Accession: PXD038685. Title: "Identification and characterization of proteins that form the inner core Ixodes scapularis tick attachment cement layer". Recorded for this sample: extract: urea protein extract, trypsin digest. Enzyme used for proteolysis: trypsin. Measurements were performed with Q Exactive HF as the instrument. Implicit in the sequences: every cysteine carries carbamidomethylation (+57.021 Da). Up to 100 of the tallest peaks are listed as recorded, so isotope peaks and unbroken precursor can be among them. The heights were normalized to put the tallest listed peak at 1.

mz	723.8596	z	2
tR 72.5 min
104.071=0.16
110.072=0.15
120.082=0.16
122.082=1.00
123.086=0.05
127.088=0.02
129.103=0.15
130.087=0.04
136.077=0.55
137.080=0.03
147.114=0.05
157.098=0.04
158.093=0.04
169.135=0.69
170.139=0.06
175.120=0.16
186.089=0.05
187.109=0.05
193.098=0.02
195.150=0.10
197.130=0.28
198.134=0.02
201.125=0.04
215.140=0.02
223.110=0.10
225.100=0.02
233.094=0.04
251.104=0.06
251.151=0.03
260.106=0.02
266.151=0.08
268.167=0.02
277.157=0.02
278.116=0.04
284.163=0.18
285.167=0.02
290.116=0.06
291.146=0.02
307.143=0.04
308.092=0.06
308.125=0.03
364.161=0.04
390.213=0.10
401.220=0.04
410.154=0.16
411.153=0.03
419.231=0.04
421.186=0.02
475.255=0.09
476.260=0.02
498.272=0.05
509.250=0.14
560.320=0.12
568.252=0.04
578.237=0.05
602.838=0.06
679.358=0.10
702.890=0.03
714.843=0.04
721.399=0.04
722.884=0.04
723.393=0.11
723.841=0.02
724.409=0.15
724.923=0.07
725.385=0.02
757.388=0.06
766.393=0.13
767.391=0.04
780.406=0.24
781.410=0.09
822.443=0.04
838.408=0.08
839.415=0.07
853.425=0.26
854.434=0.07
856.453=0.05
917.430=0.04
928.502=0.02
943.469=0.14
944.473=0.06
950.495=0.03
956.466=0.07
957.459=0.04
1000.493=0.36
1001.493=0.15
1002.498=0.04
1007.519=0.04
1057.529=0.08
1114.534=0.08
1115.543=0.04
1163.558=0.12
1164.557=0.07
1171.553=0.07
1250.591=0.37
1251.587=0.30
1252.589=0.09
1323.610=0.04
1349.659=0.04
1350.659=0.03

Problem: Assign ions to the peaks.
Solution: imm Y 136.077 | imm Y isotope 137.080 | y1-NH3 158.093 | a2 169.135 | a2 isotope 170.139 | y1 175.120 | internal-VS 187.109 | b2 197.130 | b2 isotope 198.134 | internal-SY-CO 223.110 | internal-SY-H2O 233.094 | internal-SY 251.104 | b3-H2O 266.151 | internal-GYG 278.116 | b3 284.163 | b3 isotope 285.167 | internal-SYG-H2O 290.116 | internal-SYG 308.125 | y4 390.213 | y6 560.320 | y8 780.406 | y8 isotope 781.410 | y9 943.469 | y9 isotope 944.473 | y10 1000.493 | y10 isotope 1001.493 | y10 2nd isotope 1002.498 | b11 1114.534 | b11 isotope 1115.543 | y11 1163.558 | y11 isotope 1164.557 | b12 1171.553 | y12 1250.591 | y12 isotope 1251.587 | y12 2nd isotope 1252.589 | y13 1349.659 | y13 isotope 1350.659

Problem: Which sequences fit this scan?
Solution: PVSYGYGYGIGGTR
How sure: near certain